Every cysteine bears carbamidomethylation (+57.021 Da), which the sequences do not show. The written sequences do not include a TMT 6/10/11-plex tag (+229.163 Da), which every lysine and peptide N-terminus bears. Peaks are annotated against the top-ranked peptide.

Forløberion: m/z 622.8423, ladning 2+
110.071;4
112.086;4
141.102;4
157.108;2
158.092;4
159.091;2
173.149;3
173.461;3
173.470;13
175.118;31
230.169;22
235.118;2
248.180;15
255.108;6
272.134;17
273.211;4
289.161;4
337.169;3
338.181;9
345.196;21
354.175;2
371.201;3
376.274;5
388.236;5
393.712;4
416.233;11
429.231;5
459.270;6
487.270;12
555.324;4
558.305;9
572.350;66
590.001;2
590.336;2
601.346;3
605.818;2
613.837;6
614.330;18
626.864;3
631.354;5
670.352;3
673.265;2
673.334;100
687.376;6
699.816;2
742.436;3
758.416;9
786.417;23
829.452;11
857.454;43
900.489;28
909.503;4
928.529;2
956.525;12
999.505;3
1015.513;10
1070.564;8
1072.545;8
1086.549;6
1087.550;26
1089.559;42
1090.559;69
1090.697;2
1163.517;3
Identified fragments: 175.118 = y1 +R; 289.161 = y2 +N; 459.270 = y4 +AV; 572.350 = y5 +I; 687.376 = y6 +D; 758.416 = y7 +A; 829.452 = y8 +A; 900.489 = y9 +A; 345.196 = b1 +D; 416.233 = b2 +A; 487.270 = b3 +A; 558.305 = b4 +A; 673.334 = b5 +D; 786.417 = b6 +I; 857.454 = b7 +A; 956.525 = b8 +V; 1070.564 = b9 +N; 157.108 = y1-H2O; 158.092 = y1-NH3; 272.134 = y2-NH3; 371.201 = y3-NH3; 555.324 = y5-NH3; 670.352 = y6-NH3; 928.529 = a8; 613.837 = precursor-H2O²⁺; 614.330 = precursor-NH3²⁺; 112.086 = imm. R-NH3; 230.169 = intact tag
Possible sequences: {"DAAADIAVNR": "99%"}
Chemical formula: C49[13C]4H90N15[15N]O18 | Monoisotopic mass: 1243.6724 Da | Matched intensity: 63% | Backbone bonds with an ion: 9 of 9 | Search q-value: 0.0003 | Source protein: Phosphatidate cytidylyltransferase, mitochondrial (CTHT_0036640, G0S7K5) | Residues: 65-74 | Protein's organism: Chaetomium thermophilum | Neutral mass: 1243.670 Da | Residues the ladder does not order: none

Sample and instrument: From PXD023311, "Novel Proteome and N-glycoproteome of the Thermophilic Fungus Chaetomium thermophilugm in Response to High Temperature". organism=Thermochaetoides thermophila. The sample: strain: CGMCC 3.17990; material: mycelium; medium: CCM medium; time: 3 days growth; temperature: 30, 50 and 55 °C mixed in one TMT set; fraction: 6. The digesting enzyme was trypsin. Instrument: Q Exactive Plus; fragmentation: HCD.